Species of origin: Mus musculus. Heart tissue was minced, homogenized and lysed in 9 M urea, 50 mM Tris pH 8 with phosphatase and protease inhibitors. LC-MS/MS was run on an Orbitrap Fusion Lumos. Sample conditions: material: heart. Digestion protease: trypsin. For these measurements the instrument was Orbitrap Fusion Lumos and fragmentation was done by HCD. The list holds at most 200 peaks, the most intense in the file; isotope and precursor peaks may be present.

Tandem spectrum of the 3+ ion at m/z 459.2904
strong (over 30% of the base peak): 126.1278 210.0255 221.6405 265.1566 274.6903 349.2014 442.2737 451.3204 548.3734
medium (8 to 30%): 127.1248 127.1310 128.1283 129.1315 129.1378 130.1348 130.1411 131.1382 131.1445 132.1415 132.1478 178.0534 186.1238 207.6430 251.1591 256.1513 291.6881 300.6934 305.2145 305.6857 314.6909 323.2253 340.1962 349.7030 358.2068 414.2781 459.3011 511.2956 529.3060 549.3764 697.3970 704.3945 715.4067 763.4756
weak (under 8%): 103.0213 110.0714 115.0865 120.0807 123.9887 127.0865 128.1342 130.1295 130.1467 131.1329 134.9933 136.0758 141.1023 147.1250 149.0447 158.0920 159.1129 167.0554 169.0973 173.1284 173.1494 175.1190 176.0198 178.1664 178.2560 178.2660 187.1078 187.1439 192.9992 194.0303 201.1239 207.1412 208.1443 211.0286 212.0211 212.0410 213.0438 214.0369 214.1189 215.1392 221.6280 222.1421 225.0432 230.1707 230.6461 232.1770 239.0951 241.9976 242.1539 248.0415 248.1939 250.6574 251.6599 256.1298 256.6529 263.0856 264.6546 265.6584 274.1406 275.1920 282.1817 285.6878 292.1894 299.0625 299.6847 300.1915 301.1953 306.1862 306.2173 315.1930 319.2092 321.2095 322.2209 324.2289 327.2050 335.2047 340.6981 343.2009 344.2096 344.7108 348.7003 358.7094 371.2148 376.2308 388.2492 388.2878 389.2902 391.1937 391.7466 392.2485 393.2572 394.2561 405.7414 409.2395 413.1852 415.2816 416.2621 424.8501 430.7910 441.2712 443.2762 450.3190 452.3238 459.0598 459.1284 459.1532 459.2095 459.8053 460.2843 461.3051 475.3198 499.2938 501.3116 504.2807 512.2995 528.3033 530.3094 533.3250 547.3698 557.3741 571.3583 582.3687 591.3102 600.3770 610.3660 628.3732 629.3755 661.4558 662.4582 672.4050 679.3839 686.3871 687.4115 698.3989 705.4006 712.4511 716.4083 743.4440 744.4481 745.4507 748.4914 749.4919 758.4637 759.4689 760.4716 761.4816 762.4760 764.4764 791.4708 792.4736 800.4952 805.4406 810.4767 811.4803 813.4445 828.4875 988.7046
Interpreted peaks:
ion	m/z
y1	451.3204
y2	548.3734
y2++	274.6903
y3	661.4558
y4	748.4914
b1	442.2737
b1++	221.6405
b2	529.3060
b2++	265.1566
b3	628.3732
b3++	314.6909
b4	715.4067
b4++	358.2068
b5	828.4875
b2-H2O	511.2956
b2-H2O++	256.1513
b3-H2O	610.3660
b3-H2O++	305.6857
b4-H2O	697.3970
b4-H2O++	349.2014
b5-H2O	810.4767
b5-H2O++	405.7414
a1	414.2781
a2	501.3116
a3	600.3770
a4	687.4115
a5	800.4952
SV-CO internal	159.1129
SV-H2O internal	169.0973
SL-CO internal	173.1284
SV internal	187.1078
SL internal	201.1239
SVS-H2O internal	256.1298
SVS internal	274.1406
VSL-H2O internal	282.1817
VSL internal	300.1915
Imm-H	110.0714
whole tag	305.2145
reporter	126.1278
reporter	127.1248
reporter	127.1310
reporter	128.1283
reporter	128.1342
reporter	129.1315
reporter	129.1378
reporter	130.1295
reporter	130.1348
reporter	130.1411
reporter	130.1467
reporter	131.1329
reporter	131.1382
reporter	131.1445
reporter	132.1415
reporter	132.1478
b1++ M+1	222.1421
b2-H2O++ M+1	256.6529
b2++ M+1	265.6584
y2++ M+1	275.1920
b3-H2O++ M+1	306.1862
whole tag M+1	306.2173
b3++ M+1	315.1930
b4-H2O++ M+1	349.7030
b4++ M+1	358.7094
a1 M+1	415.2816
b1 M+1	443.2762
y1 M+1	452.3238
b2-H2O M+1	512.2995
b2 M+1	530.3094
y2 M+1	549.3764
b3 M+1	629.3755
y3 M+1	662.4582
b4-H2O M+1	698.3989
b4 M+1	716.4083
y4 M+1	749.4919
b5-H2O M+1	811.4803
Peptide matches:
#1 (+304.21)-HSVSLPK(+304.21) | 99%
Modifications: a TMTpro tag on the N-terminus and a TMTpro tag on K7; Chemical formula: C50[13C]14H108N12[15N]4O16; Error: +1.0 ppm; Share of listed intensity explained: 68%; Taxon: Mus musculus; Observed mass: 1374.849 Da; Order not shown by the fragments: none